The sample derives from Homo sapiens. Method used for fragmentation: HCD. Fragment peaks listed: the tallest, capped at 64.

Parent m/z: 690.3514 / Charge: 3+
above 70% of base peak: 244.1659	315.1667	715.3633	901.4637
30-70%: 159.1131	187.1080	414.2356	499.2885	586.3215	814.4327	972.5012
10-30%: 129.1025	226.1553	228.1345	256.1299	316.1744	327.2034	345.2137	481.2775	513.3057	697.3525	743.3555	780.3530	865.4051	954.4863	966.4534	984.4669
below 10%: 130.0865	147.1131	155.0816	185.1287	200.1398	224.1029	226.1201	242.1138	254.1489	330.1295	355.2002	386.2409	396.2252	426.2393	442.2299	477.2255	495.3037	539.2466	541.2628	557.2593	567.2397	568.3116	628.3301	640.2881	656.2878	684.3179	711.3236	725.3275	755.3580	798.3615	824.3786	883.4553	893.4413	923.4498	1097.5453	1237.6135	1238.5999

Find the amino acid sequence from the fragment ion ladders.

The 3+ precursor ion, m/z 690.3514, has neutral mass 2068.032 Da.

y series, read from the C-terminus, beginning at water plus a proton (19.018):
y1 147.1131: +128.0953 = K
y2 244.1659: +97.0528 = P
y3 345.2137: +101.0478 = T
y5 499.2885: +154.0748 = a gap that could be G + P
y6 586.3215: +87.0330 = S
y7 715.3633: +129.0418 = E
y8 814.4327: +99.0694 = V
y9 901.4637: +87.0310 = S
y10 972.5012: +71.0375 = A
End of the y ladder to MH+: 1096.54 = an open gap

b ions in order from the N-terminus, measured from a proton (1.007):
b2 187.1080: +186.1007 = a gap that could be S + V
b3 315.1667: +128.0587 = Q
b4 414.2356: +99.0689 = V
b5 513.3057: +99.0701 = V
b6 628.3301: +115.0244 = D
b7 743.3555: +115.0254 = D
b? 984.4669: +241.1114 = an open gap
b? 1097.5453: +113.0784 = L/I

These singly charged ions give only part of the sequence: [186.1007]QVVDD[241.1114]LASVES[154.0748]TPK. L = Leu or Ile.

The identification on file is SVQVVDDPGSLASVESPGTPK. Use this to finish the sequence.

186.1007: SV, 186.100 by calculation
241.1114: PGS, 241.106 by calculation
154.0748: PG, 154.074 by calculation
Calculated mass 2068.032 Da; observed 2068.032 Da.

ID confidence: high
What each peak is:
* 129.1025 = y1-H2O
* 130.0865 = y1-NH3
* 147.1131 = y1
* 155.0816 = int PG
* 159.1131 = a2
* 185.1287 = int LA
* 187.1080 = b2
* 200.1398 = int VQ-CO
* 224.1029 = int PGS-H2O
* 226.1553 = y2-H2O
* 228.1345 = int VQ
* 242.1138 = int PGS
* 244.1659 = y2
* 256.1299 = int PGT
* 315.1667 = b3
* 327.2034 = y3-H2O
* 330.1295 = int VDD
* 345.2137 = y3
* 355.2002 = int PGSL
* 386.2409 = a4
* 396.2252 = b4-H2O
* 414.2356 = b4
* 442.2299 = y9-H2O²⁺
* 481.2775 = y5-H2O
* 499.2885 = y5
* 513.3057 = b5
* 568.3116 = y6-H2O
* 586.3215 = y6
* 628.3301 = b6
* 697.3525 = y7-H2O
* 715.3633 = y7
* 743.3555 = b7
* 814.4327 = y8
* 883.4553 = y9-H2O
* 901.4637 = y9
* 954.4863 = y10-H2O
* 966.4534 = b10-H2O
* 972.5012 = y10
* 984.4669 = b10
* 1097.5453 = b11
* 1237.6135 = b13-H2O
* 1238.5999 = b13-NH3